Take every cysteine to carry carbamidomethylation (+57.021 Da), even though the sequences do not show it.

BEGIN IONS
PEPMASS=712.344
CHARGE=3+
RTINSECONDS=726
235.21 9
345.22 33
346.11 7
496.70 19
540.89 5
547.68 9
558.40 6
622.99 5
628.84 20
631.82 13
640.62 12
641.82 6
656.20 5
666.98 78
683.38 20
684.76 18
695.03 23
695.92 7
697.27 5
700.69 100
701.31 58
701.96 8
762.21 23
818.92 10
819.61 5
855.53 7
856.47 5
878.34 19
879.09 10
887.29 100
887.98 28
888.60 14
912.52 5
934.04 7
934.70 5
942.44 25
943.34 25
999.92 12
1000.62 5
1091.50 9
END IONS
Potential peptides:
  HPQHLHQQHHGDAAQHTR [0.99]
Modifications: none
Formula: C89H131N37O26
Bonds covered: 7 of 17
Protein match: Dual E2 ubiquitin-conjugating enzyme/E3 ubiquitin-protein ligase BIRC6 (BIRC6, Q9NR09)
Location: 1058-1075
Interpreted peaks:
y(15)^2	887.29
y(17)^3	666.98
b(3)-H2O	345.22
y(16)-NH3^2 or y(16)-H2O^2	942.44
y(13)^2 or b(13)^2	762.21
y(6)	683.38
y(9)^2	496.70
b(7)	878.34
b(10)-H2O^2	631.82
b(10)^2	640.62
y(17)^2	999.92
b(2)	235.21
y(8)	855.53
y(8) iso1	856.47

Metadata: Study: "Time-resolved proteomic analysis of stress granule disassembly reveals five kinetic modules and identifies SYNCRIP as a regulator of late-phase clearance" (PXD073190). Source species: Homo sapiens. Recorded for this sample: strain: HEK293T; material: stress granule cores (cells); genotype: Halo-FLAG-G3BP1 expression; treatment: sodium arsenite stress then recovery, VL1 UV crosslinking; dose: 300 µM arsenite, 30 min; extract: anti-FLAG immunoprecipitation of G3BP1-proximal proteins. The digestion used trypsin. Fragmentation: CID; instrument: LTQ Orbitrap. Fragments were measured at unit resolution, so match them within 0.5 m/z.